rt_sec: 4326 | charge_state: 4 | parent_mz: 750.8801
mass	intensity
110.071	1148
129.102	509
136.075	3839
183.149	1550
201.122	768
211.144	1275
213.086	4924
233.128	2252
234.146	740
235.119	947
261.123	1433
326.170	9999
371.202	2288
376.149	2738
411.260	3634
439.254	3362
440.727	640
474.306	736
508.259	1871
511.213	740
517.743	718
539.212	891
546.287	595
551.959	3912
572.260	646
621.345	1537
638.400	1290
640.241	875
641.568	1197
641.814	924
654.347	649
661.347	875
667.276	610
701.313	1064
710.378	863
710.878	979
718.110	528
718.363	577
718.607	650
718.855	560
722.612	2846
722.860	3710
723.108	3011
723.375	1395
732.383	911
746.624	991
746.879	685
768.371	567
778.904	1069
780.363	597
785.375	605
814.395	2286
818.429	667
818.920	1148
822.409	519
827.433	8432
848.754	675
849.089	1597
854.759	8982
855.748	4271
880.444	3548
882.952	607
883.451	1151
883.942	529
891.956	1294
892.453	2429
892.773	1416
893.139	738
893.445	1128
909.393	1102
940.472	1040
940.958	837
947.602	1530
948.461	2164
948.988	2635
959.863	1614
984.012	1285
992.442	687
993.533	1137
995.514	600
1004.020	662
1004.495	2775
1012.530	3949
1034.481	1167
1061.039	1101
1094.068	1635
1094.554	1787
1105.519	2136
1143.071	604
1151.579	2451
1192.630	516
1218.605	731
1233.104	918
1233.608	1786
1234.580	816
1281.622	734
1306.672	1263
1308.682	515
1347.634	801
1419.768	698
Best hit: LPDLPYDYGALEPHINAQIMQLHHSK (firm, 98%)
Molecular formula: C136H206N36O39S; Calculated monoisotopic mass: 2999.4964 Da; Precursor mass error: -1.7 ppm; Bonds covered: 23 of 25; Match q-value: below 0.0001; From protein: Superoxide dismutase [Mn], mitochondrial (SOD2, P04179); Protein's organism: Homo sapiens; Neutral mass: 2999.491 Da; Order taken from the database: M20-Q21, S25-K26
Peaks accounted for:
immonium H: 110.071
y1-H2O: 129.102
immonium Y: 136.075
a2: 183.149
b2: 211.144
PD internal: 213.086
PY-CO internal: 233.128
y2: 234.146
PH internal: 235.119
PY internal: 261.123
b3: 326.170
y3: 371.202
PYD internal: 376.149
a4: 411.260
b4: 439.254
y7 2+: 440.727
y4: 508.259
PYDY internal: 539.212
y14 3+: 551.959
y5: 621.345
PDLPYD internal: 701.313
y12 2+: 710.378
y12 2+ isotope: 710.878
y25 4+: 722.612
y25 4+ isotope: 722.860
y25 4+ 2nd isotope: 723.108
y6-NH3: 732.383
prec-NH3 4+: 746.624
prec-NH3 4+ isotope: 746.879
y13 2+: 778.904
b7: 814.395
y14-H2O 2+: 818.429
y14-NH3 2+: 818.920
y21 3+: 822.409
y14 2+: 827.433
y22 3+: 854.759
y7: 880.444
y15-H2O 2+: 882.952
y15-NH3 2+: 883.451
y15 2+: 891.956
y23 3+: 892.453
b17 2+: 940.472
y17 2+: 984.012
y8: 993.533
y18-NH3 2+: 1004.020
b18 2+: 1004.495
y18 2+: 1012.530
b9: 1034.481
b19 2+: 1061.039
y19 2+: 1094.068
b10: 1105.519
y20-NH3 2+: 1143.071
y20 2+: 1151.579
y10: 1192.630
b11: 1218.605
y21 2+: 1233.104
y21 2+ isotope: 1233.608
y22 2+: 1281.622
y11: 1306.672
b12: 1347.634
y12: 1419.768

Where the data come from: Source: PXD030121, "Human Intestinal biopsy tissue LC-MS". This one is from Homo sapiens. Sample conditions: material: colon biopsy tissue; clinical group: severe ulcerative colitis; treatment: none (no infliximab history). Peptides were generated by digestion with trypsin. Run on Orbitrap Exploris 480, fragmented with HCD.